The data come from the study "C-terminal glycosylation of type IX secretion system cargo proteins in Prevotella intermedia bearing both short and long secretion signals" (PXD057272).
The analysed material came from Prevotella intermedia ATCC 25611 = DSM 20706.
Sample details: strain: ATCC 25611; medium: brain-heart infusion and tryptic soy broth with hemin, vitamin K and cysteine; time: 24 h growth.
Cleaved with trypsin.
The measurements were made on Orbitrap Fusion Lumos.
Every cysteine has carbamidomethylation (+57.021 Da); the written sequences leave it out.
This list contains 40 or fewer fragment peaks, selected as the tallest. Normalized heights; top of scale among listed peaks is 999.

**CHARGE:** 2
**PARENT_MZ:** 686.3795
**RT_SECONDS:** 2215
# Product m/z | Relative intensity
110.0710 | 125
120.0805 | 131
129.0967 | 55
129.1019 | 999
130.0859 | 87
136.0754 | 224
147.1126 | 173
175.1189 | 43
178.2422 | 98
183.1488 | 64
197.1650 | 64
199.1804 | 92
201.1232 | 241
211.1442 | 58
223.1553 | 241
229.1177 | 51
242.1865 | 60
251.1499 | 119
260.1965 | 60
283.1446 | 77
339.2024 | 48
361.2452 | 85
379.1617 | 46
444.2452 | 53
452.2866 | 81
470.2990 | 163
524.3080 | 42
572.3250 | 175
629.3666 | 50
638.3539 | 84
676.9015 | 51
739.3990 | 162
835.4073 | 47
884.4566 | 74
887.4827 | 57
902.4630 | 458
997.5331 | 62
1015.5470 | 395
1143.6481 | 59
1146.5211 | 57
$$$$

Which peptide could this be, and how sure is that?
DLKLYTNYTIK, 99%

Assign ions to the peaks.
* 147.1126 = y1
* 260.1965 = y2
* 361.2452 = y3
* 524.3080 = y4
* 638.3539 = y5
* 739.3990 = y6
* 902.4630 = y7
* 1015.5470 = y8
* 1143.6481 = y9
* 572.3250 = y9 2+
* 229.1177 = b2
* 470.2990 = b4
* 129.1019 = y1-H2O
* 130.0859 = y1-NH3
* 242.1865 = y2-H2O
* 884.4566 = y7-H2O
* 997.5331 = y8-H2O
* 339.2024 = b3-H2O
* 452.2866 = b4-H2O
* 201.1232 = a2
* 379.1617 = internal YTN
* 136.0754 = Imm-Y

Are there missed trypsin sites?
1, after K3.